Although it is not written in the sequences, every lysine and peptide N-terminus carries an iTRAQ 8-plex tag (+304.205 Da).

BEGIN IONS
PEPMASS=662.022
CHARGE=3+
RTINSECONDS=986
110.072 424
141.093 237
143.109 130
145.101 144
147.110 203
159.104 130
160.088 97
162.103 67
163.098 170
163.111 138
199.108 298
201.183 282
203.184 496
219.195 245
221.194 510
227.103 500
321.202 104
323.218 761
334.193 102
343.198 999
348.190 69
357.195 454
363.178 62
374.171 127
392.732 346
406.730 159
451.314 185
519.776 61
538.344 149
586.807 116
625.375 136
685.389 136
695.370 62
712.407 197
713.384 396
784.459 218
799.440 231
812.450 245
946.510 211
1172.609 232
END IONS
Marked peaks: 357.195 [b4 2+], 110.072 [imm H], 713.384 [b4], 812.450 [b5], 1172.609 [y8], 799.440 [y5], 784.459 [a5], 946.510 [y6], 712.407 [y4], 451.314 [y1], 406.730 [b5 2+], 538.344 [y2], 685.389 [a4], 625.375 [y3], 374.171 [int. PEF], 586.807 [y8 2+], 348.190 [b4-H2O 2+], 695.370 [b4-H2O], 519.776 [b7 2+]
Shortlist:
  PSSHVPEFSSSSK: firm
Modifications: only the fixed ones | Molecular formula: C73[13C]14H138N22[15N]2O28 | Intensity explained: 39% | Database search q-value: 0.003 | Measured neutral mass: 1983.044 Da

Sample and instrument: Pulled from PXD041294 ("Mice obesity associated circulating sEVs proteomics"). Sample details: organism: Mus musculus; strain: C57BL/6; material: circulating small extracellular vesicles from blood; extract: ultracentrifugation-purified small extracellular vesicles, tryptic peptides; diet: control diet and high fat diet samples mixed (iTRAQ). The sample was digested using trypsin. Recorded on Q Exactive.